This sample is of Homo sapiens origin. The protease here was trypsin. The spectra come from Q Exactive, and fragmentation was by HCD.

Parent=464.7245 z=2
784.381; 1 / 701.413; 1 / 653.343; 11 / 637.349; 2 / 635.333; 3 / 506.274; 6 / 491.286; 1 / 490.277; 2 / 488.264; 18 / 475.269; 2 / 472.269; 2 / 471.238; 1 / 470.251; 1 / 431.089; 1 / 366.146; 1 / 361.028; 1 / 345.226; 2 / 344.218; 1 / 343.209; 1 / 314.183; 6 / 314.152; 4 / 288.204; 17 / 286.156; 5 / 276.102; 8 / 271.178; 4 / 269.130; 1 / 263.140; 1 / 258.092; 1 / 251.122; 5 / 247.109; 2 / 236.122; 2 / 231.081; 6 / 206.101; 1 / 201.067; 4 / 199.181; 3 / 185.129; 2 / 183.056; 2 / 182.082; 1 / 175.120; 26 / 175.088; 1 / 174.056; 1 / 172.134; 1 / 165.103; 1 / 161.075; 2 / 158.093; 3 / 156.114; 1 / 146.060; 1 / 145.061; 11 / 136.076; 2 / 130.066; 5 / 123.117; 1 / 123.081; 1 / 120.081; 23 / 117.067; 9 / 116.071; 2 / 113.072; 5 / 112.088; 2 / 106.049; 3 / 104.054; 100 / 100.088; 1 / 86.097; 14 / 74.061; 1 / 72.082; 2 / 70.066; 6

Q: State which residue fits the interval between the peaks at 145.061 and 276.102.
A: Measured gap 131.041 versus residue mass 131.040: a match to methionine (M).

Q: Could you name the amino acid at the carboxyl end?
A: Arginine [R].

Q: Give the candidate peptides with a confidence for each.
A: SGMFW[+31.9898]LR - high

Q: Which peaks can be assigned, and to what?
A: imm L/I at 86.097 | imm M at 104.054 | imm R-NH3 at 112.088 | a2 at 117.067 | imm F at 120.081 | b2 at 145.061 | y1-NH3 at 158.093 | y1 at 175.120 | b3-H2O at 258.092 | y2-NH3 at 271.178 | b3 at 276.102 | y2 at 288.204 | internal FW[+31.9898] at 366.146 | y3-H2O at 488.264 | y3 at 506.274 | y4-H2O at 635.333 | y4 at 653.343 | y5 at 784.381

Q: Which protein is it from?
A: Cytochrome b-c1 complex subunit 1, mitochondrial (UQCRC1, P31930), residues 473 to 479.